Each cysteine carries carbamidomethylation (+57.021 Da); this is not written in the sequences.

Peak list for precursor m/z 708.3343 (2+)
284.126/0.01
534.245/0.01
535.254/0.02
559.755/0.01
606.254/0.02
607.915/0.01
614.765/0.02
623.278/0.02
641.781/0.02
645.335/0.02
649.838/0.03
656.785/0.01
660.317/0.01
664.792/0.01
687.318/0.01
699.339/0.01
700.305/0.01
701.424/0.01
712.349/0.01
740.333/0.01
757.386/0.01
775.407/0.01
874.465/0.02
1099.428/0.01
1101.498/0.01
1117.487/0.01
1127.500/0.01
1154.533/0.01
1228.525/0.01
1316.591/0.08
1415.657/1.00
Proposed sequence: VAQY[+79.9663]VVREEDK
Reliability: 99%
Modifications: phosphorylation on Y4; Formula: C58H95N16O23P; Mass error: +3.3 ppm; Bonds covered: 7 of 10; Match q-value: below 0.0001; Taxon: Homo sapiens; Order not shown by the fragments: R7-E9, D10-K11
Explained peaks:
284.126/0.01 none
534.245/0.01 none
535.254/0.02 none
559.755/0.01 none
606.254/0.02 none
607.915/0.01 none
614.765/0.02 y(9)-NH3 2+
623.278/0.02 y(9) 2+
641.781/0.02 none
645.335/0.02 none
649.838/0.03 none
656.785/0.01 none
660.317/0.01 none
664.792/0.01 none
687.318/0.01 none
699.339/0.01 p-H2O 2+
700.305/0.01 none
701.424/0.01 none
712.349/0.01 a(6)
740.333/0.01 b(6)
757.386/0.01 y(6)-H2O
775.407/0.01 y(6)
874.465/0.02 y(7)
1099.428/0.01 none
1101.498/0.01 none
1117.487/0.01 y(8)
1127.500/0.01 none
1154.533/0.01 b(9)
1228.525/0.01 y(9)-NH3
1316.591/0.08 y(10)
1415.657/1.00 p

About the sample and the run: The sample under study is from Homo sapiens. Sample details: strain: HEK293T; material: cell lysate; extract: TiO2 phosphopeptide enrichment. The sample was digested using trypsin.